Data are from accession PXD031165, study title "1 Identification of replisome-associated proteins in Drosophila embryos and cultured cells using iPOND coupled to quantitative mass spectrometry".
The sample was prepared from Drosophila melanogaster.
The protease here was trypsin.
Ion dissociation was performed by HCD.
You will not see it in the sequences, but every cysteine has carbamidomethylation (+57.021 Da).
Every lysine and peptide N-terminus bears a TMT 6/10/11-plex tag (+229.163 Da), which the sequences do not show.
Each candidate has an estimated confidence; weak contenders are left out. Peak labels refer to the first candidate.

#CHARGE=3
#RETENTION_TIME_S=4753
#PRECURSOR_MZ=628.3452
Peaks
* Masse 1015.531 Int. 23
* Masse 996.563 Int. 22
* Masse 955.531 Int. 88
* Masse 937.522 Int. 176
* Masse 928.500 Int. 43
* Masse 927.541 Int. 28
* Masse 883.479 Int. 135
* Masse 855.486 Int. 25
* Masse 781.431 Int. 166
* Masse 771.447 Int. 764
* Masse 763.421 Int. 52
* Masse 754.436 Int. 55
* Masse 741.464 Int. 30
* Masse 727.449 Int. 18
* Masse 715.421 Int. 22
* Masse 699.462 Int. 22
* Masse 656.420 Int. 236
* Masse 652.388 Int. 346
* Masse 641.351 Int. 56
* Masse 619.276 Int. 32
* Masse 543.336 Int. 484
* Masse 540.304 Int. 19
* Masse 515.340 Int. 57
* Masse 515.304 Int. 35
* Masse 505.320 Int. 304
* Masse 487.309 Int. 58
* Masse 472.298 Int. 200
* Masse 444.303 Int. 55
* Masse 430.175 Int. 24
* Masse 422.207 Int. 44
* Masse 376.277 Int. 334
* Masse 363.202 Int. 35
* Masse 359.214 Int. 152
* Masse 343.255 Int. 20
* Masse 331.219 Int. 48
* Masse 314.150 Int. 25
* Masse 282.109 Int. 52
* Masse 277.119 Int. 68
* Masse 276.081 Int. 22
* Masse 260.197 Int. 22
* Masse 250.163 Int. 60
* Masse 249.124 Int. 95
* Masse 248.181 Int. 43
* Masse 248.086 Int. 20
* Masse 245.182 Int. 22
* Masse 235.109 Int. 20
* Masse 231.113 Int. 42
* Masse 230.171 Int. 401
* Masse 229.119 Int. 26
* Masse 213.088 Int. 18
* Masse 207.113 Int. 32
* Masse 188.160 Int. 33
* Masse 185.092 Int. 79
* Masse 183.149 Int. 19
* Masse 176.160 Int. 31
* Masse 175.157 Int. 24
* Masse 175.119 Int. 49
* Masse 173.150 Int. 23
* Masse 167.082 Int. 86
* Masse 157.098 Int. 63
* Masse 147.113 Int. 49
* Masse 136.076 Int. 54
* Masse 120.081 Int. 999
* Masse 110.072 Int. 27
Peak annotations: immonium F = 120.08, int PS-CO = 157.10, int PS-H2O = 167.08, int PS = 185.09, int SF-CO = 207.11, int DP = 213.09, int ID = 229.12, cleaved tag = 230.17, int SF = 235.11, int FE-CO = 249.12, int FE = 277.12, a1 = 331.22, b1 = 359.21, y1 = 376.28, a2 = 444.30, b2 = 472.30, y2-H2O = 487.31, y2 = 505.32, a3 = 515.34, b3 = 543.34, y3 = 652.39, b4 = 656.42, y4-H2O = 763.42, b5 = 771.45, y4 = 781.43, a7 = 927.54, y5 = 928.50, b7-H2O = 937.52, b7 = 955.53, y6 = 1015.53
Sequence: ELAIDPSFEFEK
Estimated confidence: almost certain, 99%
Other possibilities: none
Mods: only the fixed ones | Bonds covered: 11 of 11 | Protein match: Probable ribosome biogenesis protein RLP24 (RpL24-like, Q9VGN9) | Protein's organism: Drosophila melanogaster